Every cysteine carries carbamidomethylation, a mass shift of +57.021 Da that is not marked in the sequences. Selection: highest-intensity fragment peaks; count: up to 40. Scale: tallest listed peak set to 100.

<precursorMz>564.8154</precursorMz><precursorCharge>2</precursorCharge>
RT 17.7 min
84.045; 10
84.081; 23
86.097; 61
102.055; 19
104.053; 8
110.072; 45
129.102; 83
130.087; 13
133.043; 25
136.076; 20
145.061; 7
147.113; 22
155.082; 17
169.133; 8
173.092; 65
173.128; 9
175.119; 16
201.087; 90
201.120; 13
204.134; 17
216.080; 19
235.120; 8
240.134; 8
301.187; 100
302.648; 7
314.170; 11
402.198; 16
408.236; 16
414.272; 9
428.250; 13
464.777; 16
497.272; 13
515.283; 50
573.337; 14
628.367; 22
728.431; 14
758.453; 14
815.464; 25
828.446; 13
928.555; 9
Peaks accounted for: 147.11 -> y1 | 204.13 -> y2 | 301.19 -> y3 | 414.27 -> y4 | 728.43 -> y7 | 815.46 -> y8 | 408.24 -> y8++ | 928.56 -> y9 | 464.78 -> y9++ | 201.09 -> b2 | 314.17 -> b3 | 828.45 -> b8 | 129.10 -> y1-H2O | 130.09 -> y1-NH3 | 173.09 -> a2 | 145.06 -> internal SG | 155.08 -> internal PG | 402.20 -> internal SGEK | 428.25 -> internal GEKI | 84.05 -> Imm-E-H2O | 84.08 -> Imm-K-NH3 | 86.10 -> Imm-L/I | 102.06 -> Imm-E
Sequence: AELSGEKIPGK, probability 99%
Modified residues: none | Mass error: -2.1 ppm | Explained intensity: 69% | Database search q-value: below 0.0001 | Observed mass: 1127.616 Da | Order not shown by the fragments: A1-E2, G5-K7

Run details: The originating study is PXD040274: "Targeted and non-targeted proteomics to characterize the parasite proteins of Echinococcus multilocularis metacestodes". The sample is from Echinococcus multilocularis. Recorded for this sample: material: metacestode vesicle tissue; method: nanoLC C18, Q Exactive, data-dependent label-free. Digestion enzyme: trypsin. Fragmentation mode: HCD.